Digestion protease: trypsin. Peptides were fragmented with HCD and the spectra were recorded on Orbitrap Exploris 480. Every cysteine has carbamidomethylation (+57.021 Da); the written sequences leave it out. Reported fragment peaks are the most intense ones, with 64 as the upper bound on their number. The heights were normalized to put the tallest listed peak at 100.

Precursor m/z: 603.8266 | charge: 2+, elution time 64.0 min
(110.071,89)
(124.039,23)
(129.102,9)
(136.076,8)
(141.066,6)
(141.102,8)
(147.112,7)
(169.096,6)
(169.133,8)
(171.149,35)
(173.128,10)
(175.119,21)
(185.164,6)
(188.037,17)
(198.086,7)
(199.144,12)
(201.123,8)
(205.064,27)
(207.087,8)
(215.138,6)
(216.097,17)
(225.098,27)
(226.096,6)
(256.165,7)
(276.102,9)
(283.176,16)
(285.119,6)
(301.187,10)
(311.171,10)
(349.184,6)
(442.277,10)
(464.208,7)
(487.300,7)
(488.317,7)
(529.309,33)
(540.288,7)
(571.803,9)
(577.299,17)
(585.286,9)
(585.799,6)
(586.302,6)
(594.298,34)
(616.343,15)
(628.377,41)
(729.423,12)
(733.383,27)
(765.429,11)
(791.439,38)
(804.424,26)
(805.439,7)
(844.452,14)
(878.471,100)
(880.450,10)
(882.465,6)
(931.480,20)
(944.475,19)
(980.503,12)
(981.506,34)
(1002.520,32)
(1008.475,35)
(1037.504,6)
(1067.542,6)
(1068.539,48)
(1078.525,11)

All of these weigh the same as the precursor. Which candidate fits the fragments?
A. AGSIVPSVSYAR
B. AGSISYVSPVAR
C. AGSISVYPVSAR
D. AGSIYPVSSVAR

B = AGSISYVSPVAR.

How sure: near certain
Ion assignments:
| m/z | ion |
|---|---|
| 175.119 | y1 |
| 442.277 | y4 |
| 529.309 | y5 |
| 628.377 | y6 |
| 791.439 | y7 |
| 878.471 | y8 |
| 216.097 | b3 |
| 198.086 | b3-H2O |
| 311.171 | b4-H2O |
| 136.076 | imm. Y |
Probable second peptide in the scan: GM(+15.99)ASDIEIQAR/2 at m/z 603.79, with b2 205.064, b3 276.102, y4 487.300, y5 616.343, y6 729.423, y7 844.452, y8 931.480, y9 1002.520